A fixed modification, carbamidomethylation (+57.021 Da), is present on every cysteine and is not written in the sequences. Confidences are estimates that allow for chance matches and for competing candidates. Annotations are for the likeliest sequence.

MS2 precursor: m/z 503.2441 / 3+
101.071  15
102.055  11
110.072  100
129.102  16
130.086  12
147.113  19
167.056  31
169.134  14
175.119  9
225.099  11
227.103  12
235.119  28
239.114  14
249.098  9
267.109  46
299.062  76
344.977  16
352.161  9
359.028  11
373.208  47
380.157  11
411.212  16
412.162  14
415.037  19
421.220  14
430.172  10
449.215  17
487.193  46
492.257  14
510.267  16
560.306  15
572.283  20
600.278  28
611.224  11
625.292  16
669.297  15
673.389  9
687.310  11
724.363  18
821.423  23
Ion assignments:
ion	m/z
y1	147.113
y3	373.208
y4	510.267
y5	625.292
y6	724.363
y7	821.423
y7++	411.212
b2	267.109
b3	430.172
b4	487.193
b5	600.278
b6	687.310
y1-H2O	129.102
y1-NH3	130.086
y4-H2O	492.257
b2-H2O	249.098
b3-H2O	412.162
b6-H2O	669.297
a2	239.114
a5	572.283
int PE	227.103
int HP	235.119
int VDH	352.161
int PVDH	449.215
imm. E	102.055
imm. H	110.072
Sequence: HEYGISPVDHPEK, 99%
Mods: none | Theoretical neutral mass: 1506.7103 Da | Matched intensity: 69% | Bond coverage: 10 of 12 | Protein: Vi polysaccharide biosynthesis protein VipA/TviB (A1507_02385, A0A177N3V7) | Residues: 362-374

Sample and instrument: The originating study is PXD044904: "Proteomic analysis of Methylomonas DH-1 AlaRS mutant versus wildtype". organism=Methylomonas sp. The study asks why a single-point mutation (L219M) in alanyl-tRNA synthetase raises lactate tolerance in the methanotroph Methylomonas sp. DH-1. Whole-cell proteomes of strains carrying wild-type AlaRS or AlaRS L219M were compared under normal growth and lactate stress. The sample: strain: DH-1; material: cells; medium: nitrate mineral salts medium with 20% methane. The peptides come from proteins digested with trypsin. Spectra from Q Exactive Plus, fragmentation method HCD.